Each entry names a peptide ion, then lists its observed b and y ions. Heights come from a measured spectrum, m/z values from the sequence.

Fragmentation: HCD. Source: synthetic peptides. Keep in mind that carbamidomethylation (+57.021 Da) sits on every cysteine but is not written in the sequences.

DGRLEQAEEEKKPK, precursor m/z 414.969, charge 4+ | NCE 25
479.764/100 <y(8)^2> | 543.793/49 <y(9)^2> | 514.614/27 <y(13)^3> | 286.145/24 <b(5)^2> | 444.245/23 <y(7)^2>
571.283/18 <b(5)> | 442.241/14 <b(4)> | 329.157/14 <b(3)> | 350.175/12 <b(6)^2> | 495.607/10 <y(12)^3>
362.865/6 <y(9)^3> | 244.166/6 <y(2)> | 315.203/6 <y(5)^2> | 379.724/5 <y(6)^2> | 608.314/5 <y(10)^2>
320.178/4 <y(8)^3> | 699.342/3 <b(6)> | 372.261/3 <y(3)> | 385.693/3 <b(7)^2> | 500.355/2 <y(4)>
165.082/2 <b(3)^2> | 250.681/2 <y(4)^2> | 173.056/2 <b(2)> | 758.441/2 <y(6)> | 629.398/1 <y(5)>
443.573/1 <y(11)^3> | 664.856/1 <y(11)^2> | 504.255/1 <b(13)^3> | 450.215/1 <b(8)^2> | 221.624/1 <b(4)^2>
405.879/1 <y(10)^3> | 147.113/1 <y(1)> | 770.379/1 <b(7)> | 887.483/1 <y(7)> | 899.422/1 <b(8)>
296.499/1 <y(7)^3> | 958.520/1 <y(8)> | 186.634/1 <y(3)^2>

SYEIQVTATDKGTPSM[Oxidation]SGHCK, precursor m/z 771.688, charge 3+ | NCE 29
797.353/100 <y(15)^2> | 380.145/73 <b(3)> | 846.888/73 <y(16)^2> | 910.917/71 <y(17)^2> | 251.103/63 <b(2)>
1031.980/62 <y(19)^2> | 967.459/59 <y(18)^2> | 919.376/27 <y(8)> | 493.229/21 <b(4)> | 746.830/21 <y(14)^2>
539.226/19 <y(10)^2> | 460.192/18 <y(8)^2> | 147.113/15 <y(1)> | 711.311/15 <y(13)^2> | 603.274/12 <y(11)^2>
621.288/10 <b(5)> | 588.256/9 <y(5)>

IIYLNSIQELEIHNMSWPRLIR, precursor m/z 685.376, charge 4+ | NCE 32
961.507/100 <y(15)^2> | 897.478/63 <y(14)^2> | 832.956/43 <y(13)^2> | 1118.586/42 <y(18)^2> | 227.175/42 <b(2)>
776.414/38 <y(12)^2> | 1018.049/33 <y(16)^2> | 1061.565/30 <y(17)^2> | 655.351/27 <y(10)^2> | 711.893/27 <y(11)^2>
390.239/16 <b(3)> | 746.060/12 <y(18)^3> | 586.821/12 <y(9)^2> | 175.119/9 <y(1)> | 1175.128/7 <y(19)^2>
679.035/6 <y(16)^3> | 708.046/6 <y(17)^3> | 641.340/4 <y(15)^3> | 838.109/3 <y(20)^3> | 555.640/3 <y(13)^3>
783.755/3 <y(19)^3> | 598.654/2 <y(14)^3> | 464.280/2 <y(7)^2> | 529.800/2 <y(8)^2>

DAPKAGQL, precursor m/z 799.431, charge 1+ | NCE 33
613.367/100 <y(6)> | 483.256/42 <b(5)> | 684.404/15 <y(7)> | 540.278/14 <b(6)> | 516.314/13 <y(5)>
668.336/8 <b(7)> | 412.219/6 <b(4)> | 284.124/6 <b(3)> | 388.219/3 <y(4)> | 187.071/2 <b(2)>
260.160/2 <y(2)> | 317.182/1 <y(3)>

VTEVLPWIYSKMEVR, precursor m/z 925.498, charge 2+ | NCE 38
1308.677/100 <y(10)> | 330.166/47 <b(3)> | 912.461/27 <y(7)> | 1025.545/20 <y(8)> | 274.187/16 <y(2)>
201.123/14 <b(2)> | 1211.624/14 <y(9)> | 1421.761/13 <y(11)> | 429.234/11 <b(4)> | 749.397/10 <y(6)>
175.119/10 <y(1)> | 654.842/8 <y(10)^2> | 662.365/5 <y(5)> | 534.270/5 <y(4)> | 403.230/3 <y(3)>
1520.829/3 <y(12)> | 606.316/2 <y(9)^2>

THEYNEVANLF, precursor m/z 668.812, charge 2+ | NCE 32
774.305/100 <b(6)> | 873.374/46 <b(7)> | 1058.454/42 <b(9)> | 944.411/41 <b(8)> | 368.156/25 <b(3)>
166.086/24 <y(1)> | 239.114/21 <b(2)> | 645.263/18 <b(5)> | 279.170/18 <y(2)> | 387.656/15 <b(6)^2>
531.220/13 <b(4)> | 586.273/8 <b(10)^2> | 437.190/7 <b(7)^2> | 1171.538/3 <b(10)> | 472.709/3 <b(8)^2>
323.135/2 <b(5)^2> | 529.731/2 <b(9)^2> | 393.213/1 <y(3)>

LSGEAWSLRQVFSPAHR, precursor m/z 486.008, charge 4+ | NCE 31
649.360/100 <y(11)^2> | 742.399/95 <y(12)^2> | 777.918/80 <y(13)^2> | 480.268/79 <y(4)> | 567.300/47 <y(5)>
714.368/41 <y(6)> | 240.638/35 <y(4)^2> | 201.123/28 <b(2)> | 175.119/19 <y(1)> | 605.844/18 <y(10)^2>
383.215/13 <y(3)> | 549.302/13 <y(9)^2> | 842.439/12 <y(14)^2> | 312.178/11 <y(2)> | 284.154/10 <y(5)^2>
564.793/9 <b(10)^2> | 813.437/7 <y(7)> | 870.950/7 <y(15)^2> | 500.764/6 <b(9)^2> | 614.328/6 <b(11)^2>
387.187/5 <b(4)> | 609.980/4 <y(16)^3> | 495.269/4 <y(12)^3> | 518.948/3 <y(13)^3> | 1128.580/3 <b(10)>
357.688/3 <y(6)^2> | 458.225/2 <b(5)> | 156.593/2 <y(2)^2> | 433.242/2 <y(11)^3>

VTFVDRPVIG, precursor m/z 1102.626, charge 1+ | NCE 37
541.346/100 <y(5)> | 718.388/42 <b(6)> | 348.192/29 <b(3)> | 385.245/24 <y(4)> | 201.123/18 <b(2)>
562.287/15 <b(5)> | 447.260/12 <b(4)> | 1027.594/11 <b(9)> | 189.123/8 <y(2)>

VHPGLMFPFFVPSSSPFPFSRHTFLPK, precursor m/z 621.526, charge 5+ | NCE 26
611.321/100 <y(16)^3> | 615.343/54 <y(10)^2> | 737.404/39 <y(12)^2> | 916.478/33 <y(16)^2> | 782.402/33 <b(7)>
635.333/27 <b(6)> | 244.166/18 <y(2)> | 491.938/17 <y(12)^3> | 644.344/12 <y(17)^3> | 587.299/12 <b(10)^2>
824.436/11 <y(14)^2> | 440.231/10 <b(8)^2> | 391.705/10 <b(7)^2> | 867.952/9 <y(15)^2> | 237.135/9 <b(2)>
774.741/8 <y(20)^3> | 1026.523/7 <b(9)> | 504.293/7 <b(5)> | 688.877/7 <y(11)^2> | 780.920/6 <y(13)^2>
1173.591/5 <b(10)> | 410.565/5 <y(10)^3> | 513.765/5 <b(9)^2> | 147.113/4 <y(1)> | 357.250/4 <y(3)>
636.834/4 <b(11)^2> | 1272.660/4 <b(11)> | 520.949/4 <y(13)^3> | 742.390/3 <y(19)^3> | 966.012/3 <y(17)^2>
318.170/3 <b(6)^2> | 1039.547/2 <y(18)^2> | 986.503/2 <b(26)^3> | 566.817/1 <y(9)^2> | 549.960/1 <y(14)^3>
378.214/1 <y(9)^3>

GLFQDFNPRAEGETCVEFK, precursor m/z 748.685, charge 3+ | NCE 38
294.181/100 <y(2)> | 147.113/61 <y(1)> | 171.113/23 <b(2)> | 711.838/21 <y(12)^2> | 899.907/21 <y(15)^2>
842.393/17 <y(14)^2> | 423.224/16 <y(3)> | 522.292/10 <y(4)> | 318.181/9 <b(3)> | 783.371/8 <y(6)>
969.435/7 <y(8)> | 682.323/7 <y(5)> | 768.859/7 <y(13)^2> | 1422.668/7 <y(12)> | 963.936/6 <y(16)^2>
1169.514/5 <y(10)> | 1037.470/3 <y(17)^2> | 1098.477/3 <y(9)> | 585.261/3 <y(10)^2> | 1461.676/3 <b(13)>

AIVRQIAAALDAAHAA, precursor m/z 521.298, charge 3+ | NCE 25
555.252/100 <y(6)> | 894.552/59 <b(9)> | 668.336/57 <y(7)> | 412.261/47 <b(8)^2> | 823.515/44 <b(8)>
810.410/38 <y(9)> | 752.478/33 <b(7)> | 739.373/32 <y(8)> | 689.383/31 <y(14)^2> | 376.742/29 <b(7)^2>
447.780/27 <b(9)^2> | 681.441/26 <b(6)> | 440.225/24 <y(5)> | 568.357/22 <b(5)> | 334.672/19 <y(7)^2>
298.151/16 <y(3)> | 185.128/14 <b(2)> | 341.224/13 <b(6)^2> | 369.188/12 <y(4)> | 881.448/9 <y(10)>
370.190/9 <y(8)^2> | 284.682/5 <b(5)^2> | 441.227/5 <y(10)^2> | 405.709/5 <y(9)^2> | 504.322/4 <b(10)^2>
639.849/4 <y(13)^2> | 561.835/3 <b(11)^2> | 440.298/2 <b(4)> | 278.130/1 <y(6)^2> | 161.092/1 <y(2)>
597.354/1 <b(12)^2> | 701.402/1 <b(14)^2> | 745.926/1 <y(15)^2> | 736.920/1 <b(15)^2> | 1007.636/1 <b(10)>
284.197/1 <b(3)>

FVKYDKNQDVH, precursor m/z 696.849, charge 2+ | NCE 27
573.781/100 <y(9)^2> | 156.077/95 <y(1)> | 1237.621/67 <b(10)> | 1018.459/64 <y(8)> | 255.145/48 <y(2)>
1138.553/43 <b(9)> | 1146.554/29 <y(9)> | 740.369/21 <y(6)> | 855.396/16 <y(7)> | 612.274/13 <y(5)>
653.329/12 <b(5)> | 623.315/12 <y(10)^2> | 247.144/12 <b(2)> | 538.302/11 <b(4)>